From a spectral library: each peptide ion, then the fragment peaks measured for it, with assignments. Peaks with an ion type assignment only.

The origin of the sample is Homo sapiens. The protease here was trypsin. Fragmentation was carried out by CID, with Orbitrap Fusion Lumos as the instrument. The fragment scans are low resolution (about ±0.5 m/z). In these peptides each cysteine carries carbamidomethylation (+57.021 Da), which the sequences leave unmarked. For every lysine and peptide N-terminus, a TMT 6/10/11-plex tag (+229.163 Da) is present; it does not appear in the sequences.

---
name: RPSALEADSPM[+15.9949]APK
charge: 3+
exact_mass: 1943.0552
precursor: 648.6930
peak_mz: [376.33, 473.32, 474.35, 535.31, 544.45, 579.11, 627.74, 643.05, 691.43, 788.49, 875.50, 1156.58]
relInt: [8, 24, 7, 26, 8, 20, 100, 12, 4, 4, 13, 4]
label: ["y1+", "y2+", "y2+ iso1", "b8++", "y3+", "b9++", "b10++", "parent-H2O+++", "y4+", "y5+", "y6+", "b9+"]
Reliability: 99%

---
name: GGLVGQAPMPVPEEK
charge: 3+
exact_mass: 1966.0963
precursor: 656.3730
peak_mz: [344.22, 366.25, 376.33, 406.82, 455.27, 457.31, 464.26, 505.35, 520.85, 556.50, 569.34, 578.39, 604.83, 613.80, 618.96, 634.42, 731.46, 732.58, 741.49, 742.44, 812.56, 927.59, 928.63, 1040.61, 1041.63, 1155.72, 1236.74, 1237.72]
relInt: [6, 94, 16, 29, 36, 14, 85, 9, 23, 12, 11, 100, 14, 9, 74, 13, 94, 6, 31, 15, 92, 43, 5, 64, 8, 17, 26, 7]
label: ["b2+", "y4++", "y1+", "b7++", "b8++", "b3+", "y6++", "y2+", "b9++ or y7-H2O++", "b4+", "b10++ or y8-H2O++", "y8++", "y9-H2O++", "y9++", "b11++", "y3+", "y4+", "y4+ iso1", "b6+", "b6+ iso1", "b7+ or y13++", "y6+", "y6+ iso1", "b9+", "b9+ iso1", "y8+", "b11+", "b11+ iso1"]
Reliability: 99%

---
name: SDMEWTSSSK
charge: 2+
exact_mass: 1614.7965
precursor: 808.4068
peak_mz: [317.22, 376.34, 414.21, 432.29, 463.33, 535.36, 550.43, 563.33, 637.42, 664.36, 692.38, 693.23, 720.45, 738.54, 799.52, 850.44, 878.45, 924.60, 961.52, 979.50, 1035.59, 1048.51, 1053.62, 1066.53, 1135.63, 1153.55, 1184.68, 1185.61, 1222.56, 1240.62, 1281.65, 1299.64]
relInt: [9, 16, 4, 82, 17, 5, 23, 21, 42, 16, 81, 4, 5, 62, 59, 12, 40, 85, 11, 26, 5, 8, 30, 15, 9, 10, 100, 5, 7, 11, 5, 18]
label: ["b1+", "y1+", "b2-H2O+", "b2+", "y2+", "a3+", "y3+", "b3+", "y4+", "a4+", "b4+", "b4+ iso1", "y5-H2O+", "y5+", "parent-H2O++", "a5+", "b5+", "y6+", "b6-H2O+", "b6+", "y7-H2O+", "b7-H2O+", "y7+", "b7+", "b8-H2O+", "b8+", "y8+", "y8+ iso1", "b9-H2O+", "b9+", "y9-H2O+", "y9+"]
Reliability: 99%

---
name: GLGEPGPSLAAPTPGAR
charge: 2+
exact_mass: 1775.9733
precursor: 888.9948
peak_mz: [287.19, 372.31, 400.36, 457.37, 558.36, 586.39, 598.36, 669.36, 683.38, 740.46, 745.90, 809.66, 835.49, 879.99, 1037.61, 1094.74, 1108.70, 1173.82, 1174.71, 1179.78, 1180.77, 1191.73, 1192.72, 1320.83, 1377.79, 1490.86, 1602.86]
relInt: [2, 5, 10, 8, 19, 62, 11, 6, 4, 11, 2, 2, 9, 13, 11, 3, 11, 2, 3, 22, 3, 100, 9, 4, 21, 3, 4]
label: ["b1+", "a2+", "b2+ or y4+", "b3+", "a4+", "b4+", "y6+", "y7+", "b5+", "y8+ or b6+", "y16++", "a7+", "y9-H2O+", "parent-H2O++", "y11+ or b9+", "y12+", "b10+", "y13-H2O+", "y13-NH3+", "b11+", "b11+ iso1", "y13+", "y13+ iso1", "y14+", "y15+ or b13+", "y16+", "b16+"]
Reliability: 99%